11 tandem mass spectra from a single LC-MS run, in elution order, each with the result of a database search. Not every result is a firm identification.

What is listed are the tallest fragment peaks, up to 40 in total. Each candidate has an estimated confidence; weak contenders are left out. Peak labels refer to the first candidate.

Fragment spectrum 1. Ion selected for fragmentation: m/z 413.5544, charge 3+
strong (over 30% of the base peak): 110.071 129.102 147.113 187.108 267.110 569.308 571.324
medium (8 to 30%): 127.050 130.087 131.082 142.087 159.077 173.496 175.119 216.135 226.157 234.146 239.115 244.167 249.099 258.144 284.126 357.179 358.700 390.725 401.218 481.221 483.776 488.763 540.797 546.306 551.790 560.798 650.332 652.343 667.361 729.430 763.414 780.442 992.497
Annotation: 147.113 [y1 +K]; 234.146 [y2 +S]; 667.361 [y5 +RYN]; 780.442 [y6 +I]; 390.725 [y6^2]; 483.776 [y7^2 +K[Carboxymethyl]]; 540.797 [y8^2 +N]; 569.308 [y9^2 +G]; 159.077 [b2 +TG]; 129.102 [y1-H2O]; 130.087 [y1-NH3]; 216.135 [y2-H2O]; 650.332 [y5-NH3]; 763.414 [y6-NH3]; 560.798 [y9-NH3^2]; 131.082 [a2]
Proposed peptide: TGNK[Carboxymethyl]IRYNSK
Reliability: medium

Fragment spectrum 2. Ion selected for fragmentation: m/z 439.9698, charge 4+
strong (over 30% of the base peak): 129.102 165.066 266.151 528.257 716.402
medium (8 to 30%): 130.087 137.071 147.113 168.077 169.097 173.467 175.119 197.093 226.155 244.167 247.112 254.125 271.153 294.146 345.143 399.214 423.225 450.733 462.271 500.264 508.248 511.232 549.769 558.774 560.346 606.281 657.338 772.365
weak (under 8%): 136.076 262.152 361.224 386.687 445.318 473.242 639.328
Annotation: nothing assigned
Proposed peptide: no peptide assigned

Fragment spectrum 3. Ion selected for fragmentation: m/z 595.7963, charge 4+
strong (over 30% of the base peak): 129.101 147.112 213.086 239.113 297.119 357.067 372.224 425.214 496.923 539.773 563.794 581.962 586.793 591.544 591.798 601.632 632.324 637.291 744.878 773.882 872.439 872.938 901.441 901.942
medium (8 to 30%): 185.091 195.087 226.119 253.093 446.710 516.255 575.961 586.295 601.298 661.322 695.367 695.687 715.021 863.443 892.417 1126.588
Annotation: 147.112 [y1 +K]; 372.224 [y3 +PQ]; 695.367 [y6 +PPE]; 1126.588 [y10]; 563.794 [y10^2]; 632.324 [y11^2 +H]; 744.878 [y13^2 +PQ]; 496.923 [y13^3]; 872.439 [y16^2 +PGT]; 581.962 [y16^3]; 239.113 [b2 +TH]; 425.214 [b3 +K[Carboxymethyl]]; 637.291 [b5 +PD]; 892.417 [b8 +PGT]; 446.710 [b8^2]; 129.101 [y1-H2O]; 185.091 [int(PD-CO)]; 213.086 [int(PD)]; 226.119 [int(PQ)]; 872.938 [y16^2 isotope]
Proposed peptide: THK[Carboxymethyl]PDPGTPQHTSSRPPEPQK
Reliability: low

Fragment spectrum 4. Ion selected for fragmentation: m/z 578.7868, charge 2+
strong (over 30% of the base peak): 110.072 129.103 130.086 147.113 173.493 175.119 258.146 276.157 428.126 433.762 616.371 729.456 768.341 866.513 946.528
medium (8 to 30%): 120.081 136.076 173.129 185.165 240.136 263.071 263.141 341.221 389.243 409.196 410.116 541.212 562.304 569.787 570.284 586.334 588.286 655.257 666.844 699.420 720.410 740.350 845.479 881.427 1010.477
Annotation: 147.113 [y1 +K]; 276.157 [y2 +E]; 389.243 [y3 +L]; 616.371 [y5 +NL]; 729.456 [y6 +L]; 866.513 [y7 +H]; 433.762 [y7^2]; 428.126 [b3 +C[Carboxymethyl]EH]; 541.212 [b4 +L]; 655.257 [b5 +N]; 768.341 [b6 +L]; 881.427 [b7 +L]; 1010.477 [b8 +E]; 129.103 [y1-H2O]; 130.086 [y1-NH3]; 258.146 [y2-H2O]; 410.116 [b3-H2O]; 263.071 [a2]; 740.350 [a6]; 569.787 [prec-H2O^2]; 570.284 [prec-NH3^2]; 341.221 [int(LNL)]; 110.072 [imm(H)]
Proposed peptide: C[Carboxymethyl]EHLNLLEK
Reliability: high
Precursor error: -0.3 ppm

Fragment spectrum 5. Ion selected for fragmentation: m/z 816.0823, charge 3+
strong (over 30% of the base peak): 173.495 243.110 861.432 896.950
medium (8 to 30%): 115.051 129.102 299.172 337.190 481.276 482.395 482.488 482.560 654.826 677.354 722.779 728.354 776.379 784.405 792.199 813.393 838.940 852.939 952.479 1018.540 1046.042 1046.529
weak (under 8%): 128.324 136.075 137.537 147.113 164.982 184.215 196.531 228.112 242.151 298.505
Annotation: 147.113 [y1 +K]; 677.354 [y7]; 861.432 [y18^2]; 896.950 [y19^2 +A]; 1046.042 [y22^2 +GLQ]; 115.051 [b2 +GG]; 243.110 [b3 +Q]; 129.102 [y1-H2O]; 242.151 [int(QI)]; 299.172 [int(GQI)]
Proposed peptide: GGQIGLQAPGLSVS[Formyl]GPQGHLESGSGK
Reliability: very low
Could also be: GGQIGLQAPGLS[Formyl]VSGPQGHLESGSGK - very low
These differ only in where the modification sits.

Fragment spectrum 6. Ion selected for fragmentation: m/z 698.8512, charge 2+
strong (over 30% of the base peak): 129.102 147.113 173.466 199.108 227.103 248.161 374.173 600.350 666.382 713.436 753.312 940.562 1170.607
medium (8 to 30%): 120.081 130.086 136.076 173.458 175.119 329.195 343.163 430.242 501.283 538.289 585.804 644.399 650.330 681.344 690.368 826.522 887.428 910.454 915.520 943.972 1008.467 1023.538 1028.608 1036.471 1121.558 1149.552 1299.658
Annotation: 147.113 [y1 +K]; 248.161 [y2 +T]; 644.399 [y6]; 910.454 [y8 +ED[Cation:Na]]; 1023.538 [y9 +L]; 1170.607 [y10 +F]; 585.804 [y10^2]; 1299.658 [y11 +E]; 650.330 [y11^2]; 227.103 [b2 +PE]; 374.173 [b3 +F]; 753.312 [b6 +LED[Cation:Na]]; 1036.471 [b9 +PSV]; 1149.552 [b10 +L]; 129.102 [y1-H2O]; 130.086 [y1-NH3]; 199.108 [a2]; 1008.467 [a9]; 1121.558 [a10]; 120.081 [imm(F)]
Proposed peptide: PEFLEDPSVLTK and a sodium ion in place of a proton (+21.982 Da), position not fixed by the fragments
Reliability: fairly high
Species: Homo sapiens

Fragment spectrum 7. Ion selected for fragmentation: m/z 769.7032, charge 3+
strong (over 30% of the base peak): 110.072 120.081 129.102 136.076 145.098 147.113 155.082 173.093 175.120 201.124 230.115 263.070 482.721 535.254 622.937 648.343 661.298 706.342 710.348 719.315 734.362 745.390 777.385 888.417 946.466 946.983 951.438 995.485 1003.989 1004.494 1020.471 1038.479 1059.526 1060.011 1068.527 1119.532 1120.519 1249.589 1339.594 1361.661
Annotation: 147.113 [y1 +K]; 535.254 [y5]; 648.343 [y6 +L]; 777.385 [y7 +E]; 1020.471 [y9 +DQ]; 1119.532 [y10 +V]; 1361.661 [y12 +LE]; 745.390 [y13^2 +K]; 1003.989 [y18^2]; 173.093 [b2 +AT]; 946.466 [b9]; 1059.526 [b10 +L]; 129.102 [y1-H2O]; 888.417 [y8-NH3]; 995.485 [y18-NH3^2]; 155.082 [b2-H2O]; 145.098 [a2]; 201.124 [int(TV)]; 230.115 [int(TQ)]; 120.081 [imm(F)]; 1004.494 [y18^2 isotope]
Proposed peptide: ATQDSDTVKLEVDQELSN[Ammonia-loss]GFK
Reliability: medium

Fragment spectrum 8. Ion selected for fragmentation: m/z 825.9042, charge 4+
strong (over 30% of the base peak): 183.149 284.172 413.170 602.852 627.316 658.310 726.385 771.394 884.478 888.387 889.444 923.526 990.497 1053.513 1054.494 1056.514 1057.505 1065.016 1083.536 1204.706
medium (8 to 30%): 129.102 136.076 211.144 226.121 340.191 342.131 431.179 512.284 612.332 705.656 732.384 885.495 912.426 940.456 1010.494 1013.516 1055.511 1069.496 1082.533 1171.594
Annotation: 284.172 [y2 +HK]; 512.284 [y4 +EV]; 627.316 [y5 +D]; 726.385 [y6 +V]; 889.444 [y7 +Y]; 990.497 [y8 +T]; 1065.016 [y18^2]; 658.310 [b6]; 771.394 [b7 +I]; 884.478 [b8 +I]; 1013.516 [b9 +E]; 1171.594 [b11 +SA]; 129.102 [y1-H2O]; 1056.514 [y18-NH3^2]; 413.170 [b4-NH3]; 1082.533 [b10-H2O]; 1083.536 [b10-NH3]; 183.149 [int(PL-CO)]; 211.144 [int(PL)]; 340.191 [int(PLE)]; 136.076 [imm(Y)]
Proposed peptide: KEN[Deamidated]GIDIIESAPLEQTNNDNLTYVDEVHK with an M+1 precursor
Reliability: fairly high
Species: Homo sapiens

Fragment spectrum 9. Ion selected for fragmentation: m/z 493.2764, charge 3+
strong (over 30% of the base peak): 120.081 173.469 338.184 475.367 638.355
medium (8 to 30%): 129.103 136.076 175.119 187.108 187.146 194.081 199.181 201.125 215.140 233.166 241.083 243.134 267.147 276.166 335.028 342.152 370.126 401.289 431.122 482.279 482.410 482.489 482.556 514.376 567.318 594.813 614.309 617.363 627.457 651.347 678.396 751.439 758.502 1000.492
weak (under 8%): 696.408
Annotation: 567.318 [y4]; 638.355 [y5 +A]; 751.439 [y6 +I]; 614.309 [b5]; 129.103 [y1-H2O]; 199.181 [a2]; 120.081 [imm(F)]
Proposed peptide: LLEEEIIAFSK[Carboxymethyl]K
Reliability: very low
Could also be: LLEEEIIAFSKK[Carboxymethyl] - very low
These differ only in where the modification sits.

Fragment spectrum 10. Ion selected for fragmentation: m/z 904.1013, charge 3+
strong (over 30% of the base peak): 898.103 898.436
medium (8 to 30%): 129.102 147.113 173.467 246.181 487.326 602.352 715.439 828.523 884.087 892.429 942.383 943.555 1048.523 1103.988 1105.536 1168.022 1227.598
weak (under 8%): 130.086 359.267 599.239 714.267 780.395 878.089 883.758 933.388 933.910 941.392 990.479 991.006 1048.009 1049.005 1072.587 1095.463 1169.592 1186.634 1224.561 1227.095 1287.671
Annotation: 147.113 [y1 +K]; 246.181 [y2 +V]; 359.267 [y3 +L]; 487.326 [y4 +Q]; 602.352 [y5 +D]; 715.439 [y6 +L]; 828.523 [y7 +L]; 943.555 [y8 +D]; 1072.587 [y9 +E]; 1186.634 [y10 +N]; 1287.671 [y11 +T]; 1048.009 [y18^2]; 1105.536 [y19^2 +D]; 1169.592 [y20^2 +K]; 1227.095 [y21^2 +D]; 129.102 [y1-H2O]; 130.086 [y1-NH3]; 599.239 [b5-NH3]; 714.267 [b6-NH3]; 941.392 [b8-H2O]; 942.383 [b8-NH3]; 933.388 [b16-NH3^2]; 1103.988 [b19-NH3^2]; 1168.022 [b20-NH3^2]; 1224.561 [b21-NH3^2]; 898.103 [prec-H2O^3]; 898.436 [prec-NH3^3]; 1227.598 [y21^2 isotope]
Proposed peptide: QEDKDDLDVTELTNEDLLDQLVK + a sodium ion in place of a proton (+21.982 Da) (site open)
Reliability: fairly high
Species: Homo sapiens

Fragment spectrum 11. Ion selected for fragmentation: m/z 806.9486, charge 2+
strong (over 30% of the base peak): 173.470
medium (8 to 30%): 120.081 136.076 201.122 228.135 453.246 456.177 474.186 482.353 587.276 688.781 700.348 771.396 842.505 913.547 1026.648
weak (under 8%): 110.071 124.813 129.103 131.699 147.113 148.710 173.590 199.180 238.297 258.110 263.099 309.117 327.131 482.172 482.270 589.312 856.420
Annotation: 147.113 [y1 +K]; 842.505 [y7]; 913.547 [y8 +A]; 1026.648 [y9 +L]; 258.110 [b2 +[Formyl]-QT]; 474.186 [b4 +SE]; 587.276 [b5 +I]; 700.348 [b6 +L]; 771.396 [b7 +A]; 129.103 [y1-H2O]; 327.131 [b3-H2O]; 456.177 [b4-H2O]
Proposed peptide: [Formyl]-QTSEILAVQNLLQK
Reliability: low

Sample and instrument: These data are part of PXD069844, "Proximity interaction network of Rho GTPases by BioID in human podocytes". The sample was obtained from Homo sapiens. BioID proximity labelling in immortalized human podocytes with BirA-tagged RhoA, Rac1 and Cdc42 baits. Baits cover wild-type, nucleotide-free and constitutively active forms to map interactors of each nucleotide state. Sample conditions: material: immortalized podocytes, streptavidin pulldown; treatment: BioID bait Rac1; genotype: wild type. The proteins were cleaved with trypsin. Acquired on Orbitrap Fusion.